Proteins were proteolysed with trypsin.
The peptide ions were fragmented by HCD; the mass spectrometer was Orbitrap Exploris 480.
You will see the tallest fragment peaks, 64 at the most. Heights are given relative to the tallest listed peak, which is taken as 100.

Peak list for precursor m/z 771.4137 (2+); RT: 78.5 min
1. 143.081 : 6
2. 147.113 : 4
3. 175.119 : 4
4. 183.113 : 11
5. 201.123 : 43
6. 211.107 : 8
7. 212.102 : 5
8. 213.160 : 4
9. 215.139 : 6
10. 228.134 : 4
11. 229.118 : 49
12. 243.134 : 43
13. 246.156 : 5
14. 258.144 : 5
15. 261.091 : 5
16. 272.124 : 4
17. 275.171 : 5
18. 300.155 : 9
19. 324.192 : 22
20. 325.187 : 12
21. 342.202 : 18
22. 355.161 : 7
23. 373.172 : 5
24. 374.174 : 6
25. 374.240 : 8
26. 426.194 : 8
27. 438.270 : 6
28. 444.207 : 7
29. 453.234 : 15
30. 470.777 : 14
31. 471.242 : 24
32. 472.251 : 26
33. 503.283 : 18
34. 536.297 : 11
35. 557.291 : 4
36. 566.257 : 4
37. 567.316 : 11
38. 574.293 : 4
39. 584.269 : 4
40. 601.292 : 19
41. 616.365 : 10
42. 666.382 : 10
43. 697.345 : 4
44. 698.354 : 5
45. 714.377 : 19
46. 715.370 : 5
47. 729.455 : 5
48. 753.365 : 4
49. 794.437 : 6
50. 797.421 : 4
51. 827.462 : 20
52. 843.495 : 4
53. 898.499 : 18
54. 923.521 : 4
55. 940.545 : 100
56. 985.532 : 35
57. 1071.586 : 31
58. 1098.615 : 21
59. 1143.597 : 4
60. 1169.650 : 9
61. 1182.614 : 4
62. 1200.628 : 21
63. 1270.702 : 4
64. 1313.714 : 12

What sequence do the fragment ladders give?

Precursor m/z 771.4137, charge 2+, neutral mass 1540.813 Da.

From a start of water plus a proton (19.018), the y ions read from the C-terminal end:
y1 175.119: +156.101 = R
y2 246.156: +71.037 = A
y4 472.251: +226.095 = a gap that could be E + P
y5 601.292: +129.041 = E
y6 714.377: +113.085 = L/I
y7 827.462: +113.085 = L/I
y8 898.499: +71.037 = A
y9 985.532: +87.033 = S
y10 1098.615: +113.083 = L/I
y11 1169.650: +71.035 = A
y12 1270.702: +101.052 = T
Going from the last y ion to the whole peptide (MH+): 271.12 = a gap that could be D + R

b ladder, starting at 1.007 for a proton, read from the N-terminus:
b2 143.081: +142.074 = a gap consistent with A + A
b3 272.124: +129.043 = E
b4 373.172: +101.048 = T
b5 444.207: +71.035 = A
b6 557.291: +113.084 = L/I

From these steps alone: [142.074 Da]ETALSALLE[226.095 Da]AR. L is written for L/I.

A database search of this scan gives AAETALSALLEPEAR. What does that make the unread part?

- AA: calculated 142.074, observed 142.074
- PE: calculated 226.095, observed 226.095
Its calculated mass is 1540.810 Da, and the precursor gives 1540.813.

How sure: near certain
Marked peaks: y9 (985.53) | y4 (472.25) | y10 (1098.62) | y7 (827.46) | y6 (714.38) | y5 (601.29) | y8 (898.50) | y11 (1169.65) | b5-H2O (426.19) | b5 (444.21) | b4-H2O (355.16) | b2 (143.08) | b4 (373.17) | y2 (246.16) | b8-H2O (697.35) | b10-H2O (923.52) | y1 (175.12) | y12 (1270.70) | b3 (272.12) | b6 (557.29) | y5-NH3 (584.27)
Probably mixed in: EVLEMPNLIEVQK/2 at m/z 771.41, with y1 (147.11) | b2 (229.12) | y2 (275.17) | b3 (342.20) | y3 (374.24) | b4 (471.24) | y4 (503.28) | y5 (616.37) | y6 (729.46) | y7 (843.50) | y8 (940.55) | y9 (1071.59) | y10 (1200.63) | y11 (1313.71)